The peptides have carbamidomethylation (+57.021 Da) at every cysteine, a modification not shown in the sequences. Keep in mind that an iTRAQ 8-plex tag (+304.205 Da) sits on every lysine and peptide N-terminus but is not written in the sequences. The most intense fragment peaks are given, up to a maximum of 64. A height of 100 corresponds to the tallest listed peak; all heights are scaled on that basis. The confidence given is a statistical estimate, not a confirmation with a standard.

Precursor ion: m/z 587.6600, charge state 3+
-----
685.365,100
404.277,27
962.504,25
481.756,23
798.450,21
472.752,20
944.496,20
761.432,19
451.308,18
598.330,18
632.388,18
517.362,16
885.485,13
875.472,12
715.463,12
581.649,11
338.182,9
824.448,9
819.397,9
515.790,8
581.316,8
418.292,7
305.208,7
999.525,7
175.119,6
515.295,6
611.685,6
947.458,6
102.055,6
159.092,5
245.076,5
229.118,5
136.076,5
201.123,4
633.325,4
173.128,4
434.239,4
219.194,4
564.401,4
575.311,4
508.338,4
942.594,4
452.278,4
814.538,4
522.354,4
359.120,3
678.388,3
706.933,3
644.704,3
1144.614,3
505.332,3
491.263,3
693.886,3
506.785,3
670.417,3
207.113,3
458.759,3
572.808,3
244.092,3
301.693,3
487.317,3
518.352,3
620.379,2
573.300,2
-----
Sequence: VLDENSISFLYR at M+1 - 90%
Modified residues: only the fixed ones | Monoisotopic mass: 1758.9459 Da | Intensity explained: 64% | Backbone bonds with an ion: 10 of 11 | Measured neutral mass: 1759.958 Da (M+1 peak) | Order taken from the database: F9-L10
Peaks accounted for: 102.055: E immonium, 136.076: Y immonium, 173.128: SI-CO internal, 175.119: y1, 201.123: SI internal, 229.118: LD internal, 244.092: EN internal, 245.076: DE internal, 338.182: y2, 359.120: DEN internal, 404.277: b1, 434.239: y3-NH3, 491.263: y8-H2O^2+, 517.362: b2, 581.316: precursor-H2O^3+, 581.649: precursor-NH3^3+, 598.330: y4, 632.388: b3, 685.365: y5, 761.432: b4, 798.450: y6, 875.472: b5, 885.485: y7, 944.496: b6-H2O, 962.504: b6, 999.525: y8, 1144.614: b8-H2O

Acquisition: Sample organism: Phaeodactylum tricornutum. The digest was prepared with trypsin. Note that the instrument was LTQ Orbitrap Velos.